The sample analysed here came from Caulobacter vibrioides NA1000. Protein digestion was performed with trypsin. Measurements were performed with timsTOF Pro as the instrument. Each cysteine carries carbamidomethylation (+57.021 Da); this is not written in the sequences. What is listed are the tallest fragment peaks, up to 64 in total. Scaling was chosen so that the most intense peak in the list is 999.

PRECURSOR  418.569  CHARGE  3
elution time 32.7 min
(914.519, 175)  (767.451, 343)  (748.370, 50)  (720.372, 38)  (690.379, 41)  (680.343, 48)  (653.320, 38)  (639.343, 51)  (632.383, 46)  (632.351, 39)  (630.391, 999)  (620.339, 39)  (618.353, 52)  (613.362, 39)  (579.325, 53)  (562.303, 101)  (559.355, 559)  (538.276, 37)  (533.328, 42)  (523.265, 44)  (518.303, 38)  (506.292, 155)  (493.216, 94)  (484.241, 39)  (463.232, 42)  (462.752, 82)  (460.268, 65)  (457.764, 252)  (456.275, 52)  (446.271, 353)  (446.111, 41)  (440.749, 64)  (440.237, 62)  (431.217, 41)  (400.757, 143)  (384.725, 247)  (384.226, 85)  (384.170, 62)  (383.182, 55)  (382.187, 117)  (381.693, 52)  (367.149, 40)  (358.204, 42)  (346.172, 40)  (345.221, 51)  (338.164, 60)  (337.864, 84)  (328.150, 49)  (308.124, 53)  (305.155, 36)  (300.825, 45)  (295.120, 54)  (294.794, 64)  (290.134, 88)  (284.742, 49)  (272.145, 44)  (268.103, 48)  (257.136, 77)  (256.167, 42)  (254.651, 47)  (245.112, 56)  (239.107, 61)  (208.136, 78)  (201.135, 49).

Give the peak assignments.
mz,ion
446.271,y4
559.355,y5 +I
630.391,y6 +A
767.451,y7 +H
384.226,y7^2
914.519,y8 +F
457.764,y8^2
506.292,y9^2 +P
337.864,y9^3
440.237,b8^2
358.204,y3-NH3
613.362,y6-NH3
562.303,y10-NH3^2
256.167,int(AIA)
382.187,int(PFH)

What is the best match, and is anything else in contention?
IEPFHAIAISR (firm)